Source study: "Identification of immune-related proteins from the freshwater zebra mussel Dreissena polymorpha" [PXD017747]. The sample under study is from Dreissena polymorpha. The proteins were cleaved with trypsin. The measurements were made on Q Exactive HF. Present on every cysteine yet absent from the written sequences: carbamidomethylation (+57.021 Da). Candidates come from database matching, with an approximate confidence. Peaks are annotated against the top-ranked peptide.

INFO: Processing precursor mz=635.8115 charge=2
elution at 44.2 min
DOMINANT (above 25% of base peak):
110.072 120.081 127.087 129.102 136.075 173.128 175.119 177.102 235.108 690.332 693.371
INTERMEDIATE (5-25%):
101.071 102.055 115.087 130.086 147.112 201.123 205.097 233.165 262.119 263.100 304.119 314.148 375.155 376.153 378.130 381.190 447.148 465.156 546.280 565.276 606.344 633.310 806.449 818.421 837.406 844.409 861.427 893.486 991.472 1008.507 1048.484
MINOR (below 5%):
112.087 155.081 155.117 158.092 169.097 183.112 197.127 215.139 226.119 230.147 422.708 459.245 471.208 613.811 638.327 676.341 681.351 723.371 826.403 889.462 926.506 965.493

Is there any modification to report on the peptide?
None.

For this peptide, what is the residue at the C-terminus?
Lysine, written K.

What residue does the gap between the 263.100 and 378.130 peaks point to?
Taking the difference yields 115.030, in agreement with aspartate (D), residue mass 115.027.

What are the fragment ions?
112.087	imm(R-NH3)
120.081	imm(F)
129.102	y1-H2O
130.086	y1-NH3
147.112	y1
235.108	a2
263.100	b2
378.130	b3
447.148	b4-H2O
465.156	b4
606.344	y5
676.341	y6-NH3
693.371	y6
806.449	y7
893.486	y8
991.472	y9-NH3
1008.507	y9

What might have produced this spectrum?
1) DFDSISATMRK (confident)

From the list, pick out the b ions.
b2, b3 and b4.

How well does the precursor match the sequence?
Expected m/z 635.8084; deviation +4.8 ppm.